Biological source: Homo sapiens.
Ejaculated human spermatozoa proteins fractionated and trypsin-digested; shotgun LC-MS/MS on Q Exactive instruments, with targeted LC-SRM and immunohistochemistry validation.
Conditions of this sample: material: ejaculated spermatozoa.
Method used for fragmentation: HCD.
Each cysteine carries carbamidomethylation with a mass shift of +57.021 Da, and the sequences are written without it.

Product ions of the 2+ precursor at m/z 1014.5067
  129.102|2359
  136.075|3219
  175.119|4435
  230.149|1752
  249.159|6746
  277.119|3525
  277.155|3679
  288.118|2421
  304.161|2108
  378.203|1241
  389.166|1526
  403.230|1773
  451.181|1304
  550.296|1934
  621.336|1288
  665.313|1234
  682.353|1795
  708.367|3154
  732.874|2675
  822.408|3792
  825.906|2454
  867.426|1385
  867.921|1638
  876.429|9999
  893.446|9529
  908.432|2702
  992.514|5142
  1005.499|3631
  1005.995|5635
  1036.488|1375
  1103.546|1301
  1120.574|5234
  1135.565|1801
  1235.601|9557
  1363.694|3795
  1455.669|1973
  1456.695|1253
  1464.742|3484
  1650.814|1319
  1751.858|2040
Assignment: YITGETKDQVANSAFVER
Conf.: near certain
Next best: none close
Calculated monoisotopic mass: 2026.9960 Da
Bonds covered: 15 of 17
From protein: Heat shock protein HSP 90-alpha (HSP90AA1, P07900)
Position in protein: 493-510
Species: Homo sapiens
Observed mass: 2026.999 Da
Peak identities:
- 175.119: y(1) +R
- 304.161: y(2) +E
- 403.230: y(3) +V
- 550.296: y(4) +F
- 621.336: y(5) +A
- 708.367: y(6) +S
- 822.408: y(7) +N
- 893.446: y(8) +A
- 992.514: y(9) +V
- 1120.574: y(10) +Q
- 1235.601: y(11) +D
- 1363.694: y(12) +K
- 682.353: y(12)^2
- 1464.742: y(13) +T
- 732.874: y(13)^2
- 1650.814: y(15) +GE
- 825.906: y(15)^2
- 1751.858: y(16) +T
- 876.429: y(16)^2
- 277.155: b(2) +YI
- 378.203: b(3) +T
- 665.313: b(6) +GET
- 908.432: b(8) +KD
- 1036.488: b(9) +Q
- 1135.565: b(10) +V
- 1103.546: y(10)-NH3
- 867.426: y(16)-H2O^2
- 867.921: y(16)-NH3^2
- 249.159: a(2)
- 1005.499: parent-H2O^2
- 1005.995: parent-NH3^2
- 230.149: int(TK)
- 288.118: int(TGE)
- 389.166: int(TGET)
- 136.075: imm Y